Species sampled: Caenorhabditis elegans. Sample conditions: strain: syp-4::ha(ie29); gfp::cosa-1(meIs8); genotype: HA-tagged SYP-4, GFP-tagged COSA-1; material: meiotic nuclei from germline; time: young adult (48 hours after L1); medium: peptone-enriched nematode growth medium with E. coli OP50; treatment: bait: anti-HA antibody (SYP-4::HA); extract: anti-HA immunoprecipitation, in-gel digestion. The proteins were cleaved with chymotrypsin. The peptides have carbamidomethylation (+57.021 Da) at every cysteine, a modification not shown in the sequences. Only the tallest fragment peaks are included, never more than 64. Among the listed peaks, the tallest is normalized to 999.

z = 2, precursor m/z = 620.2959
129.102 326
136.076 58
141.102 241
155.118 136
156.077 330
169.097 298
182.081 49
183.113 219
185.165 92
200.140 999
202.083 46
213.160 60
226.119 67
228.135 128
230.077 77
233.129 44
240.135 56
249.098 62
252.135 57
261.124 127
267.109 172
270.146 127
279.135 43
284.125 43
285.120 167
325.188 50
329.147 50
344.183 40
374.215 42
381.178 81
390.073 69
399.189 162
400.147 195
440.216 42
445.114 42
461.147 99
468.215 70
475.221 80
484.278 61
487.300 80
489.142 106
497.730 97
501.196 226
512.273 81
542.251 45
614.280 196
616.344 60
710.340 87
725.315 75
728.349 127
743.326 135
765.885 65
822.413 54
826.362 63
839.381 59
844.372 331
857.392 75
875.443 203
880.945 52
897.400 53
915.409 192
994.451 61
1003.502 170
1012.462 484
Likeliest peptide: NLPATELTDEH, probability 0.99
Chemical formula: C52H82N14O21
Calculated mass: 1238.5779 Da
Error: -0.5 ppm
Explained intensity: 60%
Bond coverage: 9 of 10
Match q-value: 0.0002
Precursor neutral mass: 1238.577 Da
Ion assignments: 141.102 -> internal PA-CO; 156.077 -> y1; 169.097 -> internal PA; 200.140 -> a2; 228.135 -> b2; 252.135 -> internal PAT-H2O; 267.109 -> y2-H2O; 270.146 -> internal PAT; 285.120 -> y2; 325.188 -> b3; 344.183 -> internal TEL; 399.189 -> internal PATE; 400.147 -> y3; 497.730 -> y9-H2O(2+); 501.196 -> y4; 512.273 -> internal PATEL; 614.280 -> y5; 725.315 -> y6-H2O; 743.326 -> y6; 826.362 -> y7-H2O; 844.372 -> y7; 897.400 -> y8-H2O; 915.409 -> y8; 994.451 -> y9-H2O; 1012.462 -> y9